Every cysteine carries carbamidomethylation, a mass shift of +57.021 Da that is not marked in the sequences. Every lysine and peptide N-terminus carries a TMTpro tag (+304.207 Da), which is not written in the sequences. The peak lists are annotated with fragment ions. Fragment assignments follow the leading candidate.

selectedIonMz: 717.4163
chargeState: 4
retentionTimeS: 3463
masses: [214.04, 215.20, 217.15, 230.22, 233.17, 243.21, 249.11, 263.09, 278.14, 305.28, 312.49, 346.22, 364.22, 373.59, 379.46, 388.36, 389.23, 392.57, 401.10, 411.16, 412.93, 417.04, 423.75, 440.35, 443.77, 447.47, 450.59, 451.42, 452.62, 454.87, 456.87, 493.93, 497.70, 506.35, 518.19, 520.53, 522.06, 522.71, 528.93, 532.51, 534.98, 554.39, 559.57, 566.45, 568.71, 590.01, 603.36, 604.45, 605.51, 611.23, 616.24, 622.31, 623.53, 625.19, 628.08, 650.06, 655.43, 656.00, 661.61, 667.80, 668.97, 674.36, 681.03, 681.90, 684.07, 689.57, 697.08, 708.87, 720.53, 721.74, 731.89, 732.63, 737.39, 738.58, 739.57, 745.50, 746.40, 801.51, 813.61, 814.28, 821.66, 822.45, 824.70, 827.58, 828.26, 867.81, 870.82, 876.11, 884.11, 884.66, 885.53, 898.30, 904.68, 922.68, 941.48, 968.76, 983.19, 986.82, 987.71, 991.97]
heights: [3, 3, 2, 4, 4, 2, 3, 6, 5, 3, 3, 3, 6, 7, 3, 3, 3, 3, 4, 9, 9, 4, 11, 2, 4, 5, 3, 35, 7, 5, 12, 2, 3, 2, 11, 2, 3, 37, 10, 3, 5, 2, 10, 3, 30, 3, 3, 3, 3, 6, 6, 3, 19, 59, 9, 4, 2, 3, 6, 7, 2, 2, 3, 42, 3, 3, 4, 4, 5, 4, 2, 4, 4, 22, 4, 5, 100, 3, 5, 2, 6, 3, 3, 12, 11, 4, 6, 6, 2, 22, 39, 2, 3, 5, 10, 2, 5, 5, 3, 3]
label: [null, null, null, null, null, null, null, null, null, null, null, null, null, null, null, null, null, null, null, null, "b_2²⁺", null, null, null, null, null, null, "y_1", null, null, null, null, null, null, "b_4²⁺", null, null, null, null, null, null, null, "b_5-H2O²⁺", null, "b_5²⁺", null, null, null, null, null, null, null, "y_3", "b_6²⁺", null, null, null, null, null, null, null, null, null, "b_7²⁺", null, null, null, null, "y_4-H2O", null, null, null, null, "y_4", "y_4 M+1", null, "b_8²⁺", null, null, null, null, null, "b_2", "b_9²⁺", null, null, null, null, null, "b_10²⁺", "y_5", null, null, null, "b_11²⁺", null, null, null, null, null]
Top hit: SKPLTLLEYNLTM(ox)DTAK
Conf.: 0.99
Elemental formula: C110[13C]21H219N23[15N]6O38S; Theoretical neutral mass: 2865.6343 Da; Explained intensity: 53%; Protein's organism: Mus musculus; Neutral mass: 2865.636 Da

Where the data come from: The biological source of the sample is Mus musculus. The proteins had been digested by trypsin. Acquisition: HCD on Orbitrap Eclipse. Fragment tolerance: 0.5 m/z.